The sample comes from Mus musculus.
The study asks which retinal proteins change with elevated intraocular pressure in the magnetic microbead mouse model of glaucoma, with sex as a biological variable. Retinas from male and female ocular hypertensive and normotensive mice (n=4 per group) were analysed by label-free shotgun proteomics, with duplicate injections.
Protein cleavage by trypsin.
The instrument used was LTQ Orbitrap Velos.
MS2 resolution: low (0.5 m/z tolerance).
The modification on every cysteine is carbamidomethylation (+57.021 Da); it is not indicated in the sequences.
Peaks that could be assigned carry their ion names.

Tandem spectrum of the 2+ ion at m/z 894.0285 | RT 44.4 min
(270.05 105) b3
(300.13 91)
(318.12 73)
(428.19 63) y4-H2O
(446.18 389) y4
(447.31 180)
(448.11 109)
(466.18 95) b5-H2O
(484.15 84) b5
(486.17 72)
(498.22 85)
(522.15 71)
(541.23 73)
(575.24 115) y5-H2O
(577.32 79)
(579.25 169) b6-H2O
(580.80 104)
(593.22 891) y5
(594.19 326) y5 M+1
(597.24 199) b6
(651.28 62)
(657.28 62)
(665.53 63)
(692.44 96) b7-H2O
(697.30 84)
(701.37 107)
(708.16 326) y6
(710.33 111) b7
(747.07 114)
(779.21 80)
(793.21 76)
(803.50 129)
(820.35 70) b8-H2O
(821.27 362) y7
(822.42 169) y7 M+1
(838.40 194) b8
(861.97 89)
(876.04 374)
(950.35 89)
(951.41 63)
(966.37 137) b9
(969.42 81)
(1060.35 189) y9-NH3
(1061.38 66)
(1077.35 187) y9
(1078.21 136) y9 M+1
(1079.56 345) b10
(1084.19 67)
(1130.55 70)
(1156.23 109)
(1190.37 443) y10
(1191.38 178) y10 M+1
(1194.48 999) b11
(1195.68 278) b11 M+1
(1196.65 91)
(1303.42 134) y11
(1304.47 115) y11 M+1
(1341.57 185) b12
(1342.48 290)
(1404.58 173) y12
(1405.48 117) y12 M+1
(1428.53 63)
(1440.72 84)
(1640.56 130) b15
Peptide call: VLGLTLLQKLDFPAMK (0.99)
Elemental formula: C84H143N19O21S
Theoretical neutral mass: 1786.0427 Da
Error: -0.1 ppm
Intensity explained: 70%
Backbone bonds with an ion: 11 of 15
Source protein: Lactoylglutathione lyase (Glo1, Q9CPU0)
Species: Mus musculus
Measured neutral mass: 1786.042 Da
Stretches of unproven order: V1-G3, P13-M15